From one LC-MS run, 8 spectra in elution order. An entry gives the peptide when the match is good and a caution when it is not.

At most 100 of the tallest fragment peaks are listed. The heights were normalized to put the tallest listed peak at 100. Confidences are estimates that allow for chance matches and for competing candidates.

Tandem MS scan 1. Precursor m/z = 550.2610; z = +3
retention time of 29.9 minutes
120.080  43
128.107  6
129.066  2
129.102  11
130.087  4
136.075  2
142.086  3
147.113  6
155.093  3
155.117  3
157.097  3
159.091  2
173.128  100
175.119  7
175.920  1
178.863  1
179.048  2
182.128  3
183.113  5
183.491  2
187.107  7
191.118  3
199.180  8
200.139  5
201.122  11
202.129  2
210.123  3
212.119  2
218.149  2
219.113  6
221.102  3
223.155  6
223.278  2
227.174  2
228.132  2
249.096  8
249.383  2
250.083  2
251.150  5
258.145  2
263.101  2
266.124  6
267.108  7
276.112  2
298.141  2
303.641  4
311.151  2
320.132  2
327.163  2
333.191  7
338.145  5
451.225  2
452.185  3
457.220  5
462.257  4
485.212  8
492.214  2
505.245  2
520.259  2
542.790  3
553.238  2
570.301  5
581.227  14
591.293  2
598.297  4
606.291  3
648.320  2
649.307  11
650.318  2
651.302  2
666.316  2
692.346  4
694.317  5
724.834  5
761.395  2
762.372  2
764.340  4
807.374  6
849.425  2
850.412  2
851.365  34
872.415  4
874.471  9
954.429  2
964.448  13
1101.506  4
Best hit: TVFAEHISDEC(cam)K(cam)R
Chance of being right: 75%
Other contenders: anything else 25%
What each peak is:
F immonium: 120.08
a2: 173.13
y1: 175.12
b2-H2O: 183.11
internal FA-CO: 191.12
b2: 201.12
internal FA: 219.11
internal HI-CO: 223.16
internal EH-H2O: 249.10
internal HI: 251.15
internal EH: 267.11
internal AEH-H2O: 320.13
internal AEH: 338.15
internal AEHI: 451.23
internal FAEH: 485.21
y3: 520.26
y4: 649.31
y10^2: 651.30
y11^2: 724.83
y5: 764.34
y6: 851.37
y7: 964.45
y8: 1101.51

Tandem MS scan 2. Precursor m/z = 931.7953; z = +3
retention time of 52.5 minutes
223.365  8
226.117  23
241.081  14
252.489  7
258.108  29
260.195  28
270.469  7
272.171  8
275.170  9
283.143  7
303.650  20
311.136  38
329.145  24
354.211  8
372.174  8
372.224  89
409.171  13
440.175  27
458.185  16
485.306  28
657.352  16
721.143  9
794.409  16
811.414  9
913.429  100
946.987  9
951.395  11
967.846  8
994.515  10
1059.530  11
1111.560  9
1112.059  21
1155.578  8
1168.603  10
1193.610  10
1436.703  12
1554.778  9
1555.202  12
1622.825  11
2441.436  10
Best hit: EAQELSQNSAIK(cm)QDAQSLHGDIPQK
Chance of being right: 70%
Other contenders: anything else 30%
What each peak is:
internal PQ: 226.12
internal QE: 258.11
y2: 275.17
b3-H2O: 311.14
b3: 329.15
y3-H2O: 354.21
y3: 372.22
b4-H2O: 440.18
b4: 458.19
y4: 485.31
y6: 657.35
y7: 794.41
y9: 994.52
y19-H2O^2: 1059.53
y20^2: 1112.06
y21^2: 1168.60
y11: 1193.61
y13: 1436.70
y14: 1622.83

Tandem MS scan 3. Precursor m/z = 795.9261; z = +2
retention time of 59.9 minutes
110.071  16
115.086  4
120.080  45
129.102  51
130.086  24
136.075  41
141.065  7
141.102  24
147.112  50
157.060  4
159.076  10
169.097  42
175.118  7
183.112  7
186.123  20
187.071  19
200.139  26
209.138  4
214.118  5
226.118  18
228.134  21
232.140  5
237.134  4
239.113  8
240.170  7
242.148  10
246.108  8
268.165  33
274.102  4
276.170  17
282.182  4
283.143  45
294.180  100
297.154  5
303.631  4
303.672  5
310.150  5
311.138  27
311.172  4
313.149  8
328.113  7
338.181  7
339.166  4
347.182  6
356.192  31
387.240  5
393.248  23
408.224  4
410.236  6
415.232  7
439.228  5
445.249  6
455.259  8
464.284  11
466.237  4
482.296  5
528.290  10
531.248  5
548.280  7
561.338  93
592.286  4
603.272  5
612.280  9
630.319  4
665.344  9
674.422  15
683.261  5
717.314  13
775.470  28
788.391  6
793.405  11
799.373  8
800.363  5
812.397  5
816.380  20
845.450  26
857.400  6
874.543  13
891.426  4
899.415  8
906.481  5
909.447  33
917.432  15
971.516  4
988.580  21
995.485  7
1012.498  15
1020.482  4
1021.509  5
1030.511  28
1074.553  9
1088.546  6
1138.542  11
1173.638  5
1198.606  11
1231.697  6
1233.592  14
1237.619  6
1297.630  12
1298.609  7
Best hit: GESSGK(cam)NVTLPAVFK
Chance of being right: 70%
Other contenders: anything else 30%
What each peak is:
F immonium: 120.08
y1-H2O: 129.10
y1-NH3: 130.09
internal PA-CO: 141.10
y1: 147.11
a2: 159.08
internal PA: 169.10
internal NV-CO: 186.12
b2: 187.07
internal NV: 214.12
a3: 246.11
internal PAV: 268.17
b3: 274.10
y2-H2O: 276.17
internal LPA: 282.18
y2: 294.18
y3: 393.25
internal PAVF: 415.23
y4: 464.28
y5: 561.34
b6: 603.27
y6: 674.42
b7: 717.31
y7: 775.47
a8: 788.39
b8: 816.38
y8: 874.54
b9-H2O: 899.42
b9: 917.43
y9: 988.58
b10-H2O: 1012.50
b10: 1030.51
b12: 1198.61

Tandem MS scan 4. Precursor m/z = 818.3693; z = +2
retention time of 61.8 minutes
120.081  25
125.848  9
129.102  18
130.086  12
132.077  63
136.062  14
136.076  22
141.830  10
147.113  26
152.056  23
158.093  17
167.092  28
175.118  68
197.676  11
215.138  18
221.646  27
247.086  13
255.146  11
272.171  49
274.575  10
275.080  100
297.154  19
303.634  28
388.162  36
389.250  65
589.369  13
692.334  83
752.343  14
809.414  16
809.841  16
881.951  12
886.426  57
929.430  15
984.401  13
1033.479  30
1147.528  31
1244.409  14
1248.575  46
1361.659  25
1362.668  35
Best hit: NC(cam)LTNFH(cam)GMDLTR
Chance of being right: 75%
Other contenders: anything else 25%
What each peak is:
F immonium: 120.08
y1-NH3: 158.09
y1: 175.12
internal LT: 215.14
a2: 247.09
b2: 275.08
b3: 388.16
y3: 389.25
y6: 692.33
y12-H2O^2: 752.34
b8-NH3: 984.40
y8: 1033.48
y9: 1147.53
y10: 1248.58
y11: 1361.66
y11 isotope: 1362.67

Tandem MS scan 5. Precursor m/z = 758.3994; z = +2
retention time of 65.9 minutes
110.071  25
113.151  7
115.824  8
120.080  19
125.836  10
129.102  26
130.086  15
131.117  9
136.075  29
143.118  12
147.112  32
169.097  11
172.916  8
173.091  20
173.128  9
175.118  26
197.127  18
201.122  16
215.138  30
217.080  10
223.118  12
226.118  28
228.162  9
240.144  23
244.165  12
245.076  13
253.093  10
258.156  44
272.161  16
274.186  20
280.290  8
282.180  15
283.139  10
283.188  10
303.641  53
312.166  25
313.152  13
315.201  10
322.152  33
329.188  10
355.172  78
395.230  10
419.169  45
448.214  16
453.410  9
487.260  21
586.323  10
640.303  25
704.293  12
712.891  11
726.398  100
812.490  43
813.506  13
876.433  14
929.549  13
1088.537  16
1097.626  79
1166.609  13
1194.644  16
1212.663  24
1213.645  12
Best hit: M(ox)RN(deam)GIDILVGTPGR
Chance of being right: 99%
Other contenders: nothing close
What each peak is:
y1: 175.12
b2-CH4SO: 240.14
y3-NH3: 312.17
y3: 329.19
b3-CH4SO: 355.17
b3: 419.17
y5: 487.26
y6: 586.32
b6-CH4SO: 640.30
b6: 704.29
precursor-CH4SO^2: 726.40
y8: 812.49
y11: 1097.63
y12-H2O: 1194.64
y12: 1212.66

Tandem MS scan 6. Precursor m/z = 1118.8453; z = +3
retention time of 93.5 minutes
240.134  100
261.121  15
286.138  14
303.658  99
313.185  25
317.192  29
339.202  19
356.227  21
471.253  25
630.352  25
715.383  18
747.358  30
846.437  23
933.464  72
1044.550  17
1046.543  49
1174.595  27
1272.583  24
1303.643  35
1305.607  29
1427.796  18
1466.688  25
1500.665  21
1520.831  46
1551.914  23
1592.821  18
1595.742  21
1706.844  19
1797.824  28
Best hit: AK(cam)VDEFPLC(cam)GHM(ox)VSDEYEQLSSEALEAAR
Chance of being right: 30%
Other contenders: (cam)-AKVDEFPLC(cam)GHM(ox)VSDEYEQLSSEALEAAR 5%; anything else 65%
The doubt is over which residue is modified.
What each peak is for the leading candidate:
b2-NH3: 240.13
y3: 317.19
b3-NH3: 339.20
b3: 356.23
b4: 471.25
y6: 630.35
b6: 747.36
y8: 846.44
y9: 933.46
y10: 1046.54
y11: 1174.60
y12: 1303.64
y13: 1466.69
y14: 1595.74
y16: 1797.82

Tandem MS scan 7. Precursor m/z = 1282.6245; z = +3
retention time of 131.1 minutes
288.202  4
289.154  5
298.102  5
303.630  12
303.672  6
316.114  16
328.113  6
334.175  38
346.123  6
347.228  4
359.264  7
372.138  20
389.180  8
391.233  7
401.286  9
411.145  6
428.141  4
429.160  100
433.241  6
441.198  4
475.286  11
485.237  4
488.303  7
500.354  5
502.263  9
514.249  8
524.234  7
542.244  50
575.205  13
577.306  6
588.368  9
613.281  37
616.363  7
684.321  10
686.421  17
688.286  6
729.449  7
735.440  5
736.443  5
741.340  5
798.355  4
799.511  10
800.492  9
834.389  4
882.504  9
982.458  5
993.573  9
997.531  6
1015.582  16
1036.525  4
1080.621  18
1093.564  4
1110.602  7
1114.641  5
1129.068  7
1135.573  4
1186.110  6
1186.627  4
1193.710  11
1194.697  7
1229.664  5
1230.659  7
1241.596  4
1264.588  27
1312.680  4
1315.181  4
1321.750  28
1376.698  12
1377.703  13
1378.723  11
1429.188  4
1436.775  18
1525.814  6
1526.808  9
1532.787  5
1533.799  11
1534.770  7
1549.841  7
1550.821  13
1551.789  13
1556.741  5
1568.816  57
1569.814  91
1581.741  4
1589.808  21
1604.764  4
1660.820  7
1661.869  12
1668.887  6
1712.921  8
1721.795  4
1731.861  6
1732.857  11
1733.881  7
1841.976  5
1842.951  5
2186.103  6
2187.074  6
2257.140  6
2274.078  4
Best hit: GYLVSVDGYM(ox)NMQLANTEEYIDGALSGHLGEVLIR via the M+2 peak
Chance of being right: 65%
Other contenders: GYLVSVDGYMNM(ox)QLANTEEYIDGALSGHLGEVLIR via the M+2 peak 30%
The doubt is over which residue is modified.
What each peak is for the leading candidate:
y2: 288.20
b3: 334.18
y3: 401.29
b4: 433.24
y4: 500.35
b5-H2O: 502.26
y6: 686.42
y7: 799.51
y9: 993.57
y19^2: 1036.53
y10: 1080.62
y20^2: 1093.56
y21^2: 1129.07
y11: 1193.71
y24^2: 1315.18
y13: 1321.75
y14: 1436.78
y15: 1549.84
y29-NH3^2: 1604.76
y16: 1712.92
y17: 1841.98
y20: 2186.10
y21: 2257.14

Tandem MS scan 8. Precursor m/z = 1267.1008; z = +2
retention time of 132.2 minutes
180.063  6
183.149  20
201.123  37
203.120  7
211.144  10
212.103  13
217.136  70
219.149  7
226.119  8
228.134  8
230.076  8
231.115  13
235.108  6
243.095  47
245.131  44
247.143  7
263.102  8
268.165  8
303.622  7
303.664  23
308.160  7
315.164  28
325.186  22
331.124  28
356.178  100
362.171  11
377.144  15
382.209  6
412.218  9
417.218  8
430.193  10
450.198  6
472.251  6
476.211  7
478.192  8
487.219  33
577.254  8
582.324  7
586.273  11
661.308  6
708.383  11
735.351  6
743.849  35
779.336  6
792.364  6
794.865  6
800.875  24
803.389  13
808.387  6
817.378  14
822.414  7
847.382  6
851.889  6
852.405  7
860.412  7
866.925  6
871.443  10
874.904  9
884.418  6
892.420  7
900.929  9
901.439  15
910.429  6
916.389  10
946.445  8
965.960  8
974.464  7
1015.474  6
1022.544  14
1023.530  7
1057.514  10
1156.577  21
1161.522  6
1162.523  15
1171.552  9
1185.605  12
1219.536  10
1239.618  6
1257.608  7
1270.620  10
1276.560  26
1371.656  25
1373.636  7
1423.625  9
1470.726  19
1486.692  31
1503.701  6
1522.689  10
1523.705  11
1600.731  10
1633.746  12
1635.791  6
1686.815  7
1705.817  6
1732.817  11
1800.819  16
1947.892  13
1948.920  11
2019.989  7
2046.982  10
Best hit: unidentified

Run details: The study's record names Caenorhabditis elegans and Homo sapiens. Protein cleavage by trypsin. Mass spectrometer: Q Exactive HF. Fragmentation method: HCD.